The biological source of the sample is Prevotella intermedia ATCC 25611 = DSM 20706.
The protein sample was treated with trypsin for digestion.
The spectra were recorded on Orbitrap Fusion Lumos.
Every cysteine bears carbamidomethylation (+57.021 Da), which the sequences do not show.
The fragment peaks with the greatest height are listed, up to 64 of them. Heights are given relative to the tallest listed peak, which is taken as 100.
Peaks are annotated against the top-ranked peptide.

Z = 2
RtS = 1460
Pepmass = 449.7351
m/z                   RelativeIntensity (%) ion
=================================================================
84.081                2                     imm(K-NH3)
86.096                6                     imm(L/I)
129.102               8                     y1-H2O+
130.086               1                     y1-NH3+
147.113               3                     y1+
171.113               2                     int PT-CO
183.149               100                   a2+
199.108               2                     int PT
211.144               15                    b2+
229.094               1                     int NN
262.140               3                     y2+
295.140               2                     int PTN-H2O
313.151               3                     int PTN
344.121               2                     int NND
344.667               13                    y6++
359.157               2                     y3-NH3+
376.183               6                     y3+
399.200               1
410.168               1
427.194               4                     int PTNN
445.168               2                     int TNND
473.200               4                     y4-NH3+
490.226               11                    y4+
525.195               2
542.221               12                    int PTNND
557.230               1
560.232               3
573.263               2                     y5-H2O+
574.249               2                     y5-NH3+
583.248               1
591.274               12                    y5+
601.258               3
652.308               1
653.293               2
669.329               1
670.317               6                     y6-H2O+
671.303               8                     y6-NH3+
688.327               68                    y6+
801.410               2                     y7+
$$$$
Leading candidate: PIPTNNDK 99%
Chemical formula: C38H63N11O14
Calculated monoisotopic mass: 897.4556 Da
Precursor error: +0.1 ppm
Bonds covered: 7 of 7
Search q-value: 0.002
Neutral mass: 897.456 Da
Cleavage: one end was not made by the enzyme
Stretches of unproven order: none